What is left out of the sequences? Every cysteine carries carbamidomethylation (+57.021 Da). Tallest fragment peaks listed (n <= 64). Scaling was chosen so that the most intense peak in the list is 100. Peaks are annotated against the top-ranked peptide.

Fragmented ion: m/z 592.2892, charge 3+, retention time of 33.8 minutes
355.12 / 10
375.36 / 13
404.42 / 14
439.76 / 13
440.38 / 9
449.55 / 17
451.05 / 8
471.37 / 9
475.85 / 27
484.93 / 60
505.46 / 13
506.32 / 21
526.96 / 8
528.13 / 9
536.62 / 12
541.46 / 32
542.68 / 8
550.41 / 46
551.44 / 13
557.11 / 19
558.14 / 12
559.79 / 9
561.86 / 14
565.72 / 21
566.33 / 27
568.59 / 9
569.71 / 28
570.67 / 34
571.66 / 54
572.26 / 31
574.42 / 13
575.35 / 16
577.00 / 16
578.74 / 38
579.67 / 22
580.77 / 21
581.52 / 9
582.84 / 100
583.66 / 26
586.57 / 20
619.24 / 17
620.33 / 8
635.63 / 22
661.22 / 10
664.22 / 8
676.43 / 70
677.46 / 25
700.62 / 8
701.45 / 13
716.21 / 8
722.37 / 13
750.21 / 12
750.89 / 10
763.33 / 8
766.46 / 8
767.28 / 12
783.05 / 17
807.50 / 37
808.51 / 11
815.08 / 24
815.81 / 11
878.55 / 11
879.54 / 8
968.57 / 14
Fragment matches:
mz,ion
375.36,y3 +VEK
506.32,y4 +M
619.24,y5 +L
676.43,y6 +G
807.50,y7 +M
878.55,y8 +A
439.76,y8^2
505.46,y9^2 +M
561.86,y10^2 +I
766.46,b7
449.55,b8^2 +M
968.57,b9 +A
484.93,b9^2
550.41,b10^2 +M
578.74,b11^2 +G
635.63,b12^2 +L
541.46,b10-H2O^2
586.57,precursor-H2O^3
620.33,y5+i
677.46,y6+i
808.51,y7+i
Top candidate: EGHDLTIMAMGLMVEK
Assignment confidence: very strong
Modified residues: none; Monoisotopic mass: 1773.8463 Da; Error: -0.3 ppm; Matched intensity: 40%; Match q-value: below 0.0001; Neutral mass: 1773.846 Da; Order not fixed by the main ion series: E1-T6, V14-K16

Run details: The sample material stems from Eubacterium limosum. Sample conditions: strain: ATCC 8486; material: cells; medium: defined medium with 50 mM proline betaine; treatment: growth substrate proline betaine. The proteins underwent trypsin digestion. Mass spectrometer: Orbitrap Fusion. The fragment scans are low resolution (about ±0.5 m/z).